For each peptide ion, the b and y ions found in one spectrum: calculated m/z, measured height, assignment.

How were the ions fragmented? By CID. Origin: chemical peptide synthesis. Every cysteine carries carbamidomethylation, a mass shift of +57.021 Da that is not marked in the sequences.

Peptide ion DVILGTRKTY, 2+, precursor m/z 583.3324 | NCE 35
182.081 34 y1
215.103 313 b2
283.129 177 y2
328.187 408 b3
334.690 5 y5^2
363.201 35 y6^2
411.224 81 y3
419.743 324 y7^2
441.271 60 b4
442.272 24 b8^2
476.285 800 y8^2
492.795 323 b9^2
498.292 19 b5
525.819 336 y9^2
567.325 50 y4
599.340 6 b6
668.373 102 y5
725.394 999 y6
755.441 53 b7
838.478 637 y7
883.536 223 b8
951.562 135 y8
984.584 17 b9

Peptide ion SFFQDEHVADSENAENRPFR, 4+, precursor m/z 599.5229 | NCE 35
175.119 4 y1
235.108 960 b2
288.174 7 y4^2
297.159 10 y7^3
322.187 11 y2
335.174 3 y8^3
345.196 85 y5^2
382.176 211 b3
409.717 35 y6^2
419.240 18 y3
445.236 39 y7^2
445.541 39 y11^3
446.185 86 b7^2
469.220 23 y12^3
495.719 103 b8^2
502.243 265 y13^3
502.257 265 y8^2
510.235 84 b4
531.238 145 b9^2
547.929 207 y14^3
566.778 141 y9^2
575.341 4 y4
588.751 305 b10^2
590.943 999 y15^3
610.294 157 y10^2
625.262 163 b5
659.617 45 b17^3
667.808 558 y11^2
689.384 69 y5
691.968 30 b18^3
696.789 29 b12^2
703.326 504 y12^2
740.991 26 b19^3
752.861 278 y13^2
753.810 162 b13^2
754.304 162 b6
770.017 226 y19^3
789.329 39 b14^2
818.427 3 y6
853.850 26 b15^2
885.911 68 y15^2
889.464 3 y7
891.363 103 b7
943.425 204 y16^2
988.922 9 b17^2
990.432 24 b8
1003.507 1 y8
1061.469 8 b9
1176.496 5 b10
1263.528 2 b11
1334.608 1 y11

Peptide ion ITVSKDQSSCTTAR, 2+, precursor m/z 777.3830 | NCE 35
246.156 10 y2
314.207 10 b3
347.204 29 y3
386.714 1 b7^2
391.677 1 y7^2
401.239 56 b4
430.230 33 b8^2
448.251 68 y4
513.219 5 y9^2
529.334 64 b5
577.267 152 y10^2
604.285 2 b11^2
608.282 111 y5
620.783 459 y11^2
644.361 191 b6
654.809 76 b12^2
670.317 462 y12^2
690.327 2 b13^2
695.314 217 y6
720.841 248 y13^2
782.346 95 y7
859.452 58 b8
910.405 463 y8
946.484 34 b9
1025.432 999 y9
1106.515 18 b10
1153.527 201 y10
1207.562 16 b11
1240.559 218 y11
1308.610 13 b12
1339.627 64 y12
1379.647 26 b13
1440.675 7 y13

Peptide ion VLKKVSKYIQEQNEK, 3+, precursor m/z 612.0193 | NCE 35
213.160 33 b2
235.178 4 b4^2
276.155 10 y2
324.153 7 y5^2
328.229 19 b6^2
341.255 26 b3
388.183 17 y6^2
390.198 41 y3
392.276 77 b7^2
444.725 34 y7^2
469.350 49 b4
473.808 103 b8^2
518.257 132 y4
526.256 96 y8^2
530.350 189 b9^2
568.418 82 b5
590.304 101 y9^2
594.379 169 b10^2
633.820 209 y10^2
647.299 195 y5
655.450 39 b6
658.900 45 b11^2
683.354 607 y11^2
722.930 59 b12^2
747.402 789 y12^2
775.358 322 y6
779.951 50 b13^2
783.545 72 b7
811.449 999 y13^2
844.473 263 b14^2
867.991 104 y14^2
888.442 197 y7
946.608 33 b8
1051.505 156 y8
1059.693 23 b9
1179.600 13 y9
1187.751 4 b10
1266.632 24 y10
1316.794 2 b11
1365.701 10 y11
1493.796 1 y12

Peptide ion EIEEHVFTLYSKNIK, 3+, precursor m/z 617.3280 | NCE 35
243.134 96 b2
251.671 43 y4^2
260.197 160 y2
295.187 41 y5^2
319.643 20 b5^2
369.177 80 b6^2
372.177 58 b3
374.240 133 y3
376.719 175 y6^2
433.261 123 y7^2
442.711 74 b7^2
502.335 197 y4
549.777 73 b9^2
557.319 211 y9^2
589.367 999 y5
606.853 359 y10^2
631.309 56 b10^2
638.278 35 b5
674.825 50 b11^2
675.382 370 y11^2
737.346 106 b6
739.904 490 y12^2
752.430 408 y6
795.894 164 b13^2
804.425 752 y13^2
852.436 210 b14^2
865.514 109 y7
884.415 36 b7
966.562 49 y8
985.463 50 b8
1098.547 23 b9
1113.630 18 y9
1261.610 7 b10

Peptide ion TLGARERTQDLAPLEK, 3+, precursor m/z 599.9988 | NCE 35
195.123 4 y3^2
215.139 11 b2
250.153 2 b5^2
272.160 5 b3
276.155 41 y2
279.168 1 y5^2
343.198 4 b4
389.239 14 y3
392.725 17 b7^2
393.224 17 y7^2
443.249 13 b8^2
486.292 143 y4
499.299 112 b5
507.278 28 b9^2
507.777 28 y9^2
557.329 29 y5
564.791 765 b10^2
585.828 247 y10^2
621.333 85 b11^2
628.341 34 b6
650.349 18 y11^2
656.852 456 b12^2
670.413 147 y6
705.378 120 b13^2
728.399 9 y12^2
761.920 604 b14^2
763.918 22 y13^2
784.442 234 b7
785.440 61 y7
792.429 31 y14^2
826.442 999 b15^2
848.971 4 y15^2
885.490 3 b8
913.499 4 y8
1013.549 2 b9
1014.547 9 y9
1128.576 5 b10
1241.660 1 b11
1312.697 2 b12
1522.834 1 b14
1526.828 1 y13

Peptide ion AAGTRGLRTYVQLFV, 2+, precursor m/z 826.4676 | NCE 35
265.155 83 y2
301.151 7 b4
314.182 3 b7^2
378.239 18 y3
392.233 43 b8^2
442.757 40 b9^2
457.252 117 b5
513.293 12 y8^2
514.273 36 b6
524.288 61 b10^2
573.823 137 b11^2
598.345 48 y10^2
605.366 31 y5
627.357 108 b7
637.852 598 b12^2
676.396 81 y11^2
694.394 507 b13^2
726.920 66 y12^2
755.430 260 y13^2
767.928 999 b14^2
768.429 999 y6
783.458 200 b8
790.949 92 y14^2
869.477 14 y7
884.506 24 b9
1025.578 51 y8
1047.569 18 b10
1138.662 43 y9
1146.638 26 b11
1195.683 357 y10
1274.696 13 b12
1351.784 2 y11
1387.781 3 b13
1452.832 2 y12
1509.854 1 y13
1534.849 2 b14

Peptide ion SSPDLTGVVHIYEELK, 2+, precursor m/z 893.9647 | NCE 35
260.197 12 y2
272.124 4 b3
387.151 9 b4
389.239 31 y3
497.254 3 b10^2
500.235 30 b5
518.282 36 y4
565.316 47 y9^2
593.827 11 y10^2
601.283 41 b6
635.327 12 b12^2
644.351 33 y11^2
658.304 12 b7
681.345 135 y5
699.849 10 b13^2
700.893 192 y12^2
757.373 50 b8
758.406 32 y13^2
764.370 29 b14^2
794.429 79 y6
806.933 999 y14^2
820.912 37 b15^2
850.449 66 y15^2
856.441 50 b9
931.488 279 y7
993.500 51 b10
1030.557 304 y8
1106.584 92 b11
1129.625 65 y9
1186.647 317 y10
1269.647 51 b12
1287.694 223 y11
1398.690 58 b13
1400.778 34 y12
1515.805 18 y13
1527.733 68 b14
1612.858 11 y14
1640.817 41 b15

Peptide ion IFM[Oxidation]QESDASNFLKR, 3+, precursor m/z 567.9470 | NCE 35
175.119 7 y1
261.160 93 b2
282.187 4 y4^2
303.214 8 y2
339.208 13 y5^2
408.195 51 b3
416.298 12 y3
418.243 105 y7^2
475.756 45 y8^2
536.254 28 b4
563.366 2 y4
647.823 270 y11^2
665.296 22 b5
677.409 12 y5
721.341 999 y12^2
752.328 5 b6
764.361 20 b13^2
764.441 20 y6
794.875 330 y13^2
835.478 21 y7
867.355 20 b7
938.392 5 b8
950.505 5 y8
1025.424 1 b9
1037.537 11 y9
1139.467 3 b10
1166.580 4 y10
1286.536 1 b11
1294.639 1 y11
1399.620 1 b12

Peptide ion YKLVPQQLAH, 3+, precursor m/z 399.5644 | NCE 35
146.586 1 b2^2
156.077 62 y1
170.603 2 y3^2
203.128 1 b3^2
227.114 77 y2
234.632 21 y4^2
252.663 15 b4^2
292.166 74 b2
298.661 7 y5^2
301.189 49 b5^2
340.198 239 y3
347.188 999 y6^2
365.218 339 b6^2
405.250 14 b3
429.248 165 b7^2
453.264 40 y8^2
468.257 313 y4
485.790 35 b8^2
504.318 463 b4
517.311 88 y9^2
521.308 15 b9^2
596.315 30 y5
601.371 16 b5
693.368 35 y6
729.429 18 b6
792.436 1 y7
857.488 3 b7
905.520 1 y8

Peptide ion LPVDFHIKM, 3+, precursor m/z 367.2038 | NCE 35
150.058 15 y1
211.144 37 b2
264.652 7 y4^2
278.153 14 y2
310.213 8 b3
338.186 509 y5^2
355.187 38 b6^2
391.237 28 y3
395.699 13 y6^2
411.729 3 b7^2
425.239 206 b4
445.234 227 y7^2
475.777 26 b8^2
493.760 999 y8^2
528.296 5 y4
572.308 2 b5
675.365 6 y5
709.367 8 b6
790.392 19 y6
822.451 2 b7
889.460 1 y7

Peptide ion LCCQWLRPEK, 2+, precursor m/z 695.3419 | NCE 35
274.122 150 b2
276.155 18 y2
321.700 3 y5^2
373.208 504 y3
414.740 6 y6^2
434.153 69 b3
509.241 43 b7^2
529.309 812 y4
557.768 12 b8^2
558.785 325 y8^2
562.211 76 b4
622.289 61 b9^2
638.800 535 y9^2
642.393 377 y5
748.291 140 b5
828.473 382 y6
861.375 127 b6
956.531 193 y7
1017.476 999 b7
1114.528 5 b8
1116.562 474 y8
1243.571 160 b9
1276.593 15 y9